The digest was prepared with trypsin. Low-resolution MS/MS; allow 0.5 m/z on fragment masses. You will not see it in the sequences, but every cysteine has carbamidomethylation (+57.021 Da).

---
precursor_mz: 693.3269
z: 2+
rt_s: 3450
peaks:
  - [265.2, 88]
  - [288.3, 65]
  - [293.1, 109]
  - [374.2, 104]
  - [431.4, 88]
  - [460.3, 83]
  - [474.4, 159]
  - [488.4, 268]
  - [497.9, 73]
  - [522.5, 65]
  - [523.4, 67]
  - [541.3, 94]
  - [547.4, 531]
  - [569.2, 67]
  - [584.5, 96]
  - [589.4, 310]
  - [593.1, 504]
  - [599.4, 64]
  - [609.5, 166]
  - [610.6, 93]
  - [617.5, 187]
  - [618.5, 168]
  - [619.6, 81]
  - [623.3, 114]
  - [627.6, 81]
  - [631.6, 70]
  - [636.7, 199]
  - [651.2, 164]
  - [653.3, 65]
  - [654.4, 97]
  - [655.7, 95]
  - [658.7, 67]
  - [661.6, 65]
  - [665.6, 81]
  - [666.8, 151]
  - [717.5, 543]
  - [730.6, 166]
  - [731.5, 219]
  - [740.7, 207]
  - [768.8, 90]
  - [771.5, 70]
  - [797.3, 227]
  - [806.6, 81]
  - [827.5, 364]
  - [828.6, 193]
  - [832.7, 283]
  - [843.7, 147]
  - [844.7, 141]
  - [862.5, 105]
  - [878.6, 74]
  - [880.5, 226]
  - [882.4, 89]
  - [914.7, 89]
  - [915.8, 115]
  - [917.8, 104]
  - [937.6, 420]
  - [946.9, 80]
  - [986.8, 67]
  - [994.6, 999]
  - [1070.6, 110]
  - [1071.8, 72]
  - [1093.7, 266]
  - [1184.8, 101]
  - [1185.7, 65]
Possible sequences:
  EYVGGYQDWIR: high, 99%
Modifications: none | Calculated monoisotopic mass: 1384.6412 Da | Bonds covered: 8 of 10 | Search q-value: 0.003 | Observed mass: 1384.639 Da
Peak assignments:
288.3 y2
474.4 y3
589.4 y4
717.5 y5
880.5 y6
937.6 y7
994.6 y8
497.9 y8^2
1093.7 y9
547.4 y9^2
293.1 b2
374.2 b3-18
431.4 b4-18
488.4 b5-18
265.2 a2